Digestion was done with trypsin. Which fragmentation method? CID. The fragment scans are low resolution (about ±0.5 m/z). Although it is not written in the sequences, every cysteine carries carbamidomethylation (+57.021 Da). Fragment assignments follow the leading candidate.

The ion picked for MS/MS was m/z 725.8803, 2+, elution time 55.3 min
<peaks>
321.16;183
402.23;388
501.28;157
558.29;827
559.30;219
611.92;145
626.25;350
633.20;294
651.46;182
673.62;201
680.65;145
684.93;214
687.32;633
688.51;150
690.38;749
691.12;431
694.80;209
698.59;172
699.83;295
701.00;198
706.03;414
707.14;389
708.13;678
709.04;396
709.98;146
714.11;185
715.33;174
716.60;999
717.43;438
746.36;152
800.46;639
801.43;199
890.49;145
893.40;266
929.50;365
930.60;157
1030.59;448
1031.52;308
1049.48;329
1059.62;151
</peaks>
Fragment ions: 402.23 y3 +QVR, 501.28 y4 +V, 558.29 y5 +G, 687.32 y6 +E, 800.46 y7 +L, 929.50 y8 +E, 1030.59 y9 +T, 893.40 b8, 1049.48 b10 +GV, 633.20 b6-H2O, 746.36 b7-H2O, 716.60 parent-H2O++, 559.30 y5 iso1, 688.51 y6 iso1, 801.43 y7 iso1, 930.60 y8 iso1, 1031.52 y9 iso1
Likeliest peptide: YGSLTELEGVQVR (99%)
Modified residues: none
Elemental formula: C63H103N17O22
Monoisotopic mass: 1449.7464 Da
Mass error: -0.2 ppm
Intensity explained: 50%
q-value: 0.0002
Neutral mass: 1449.746 Da
Order not shown by the fragments: Y1-L4, Q11-R13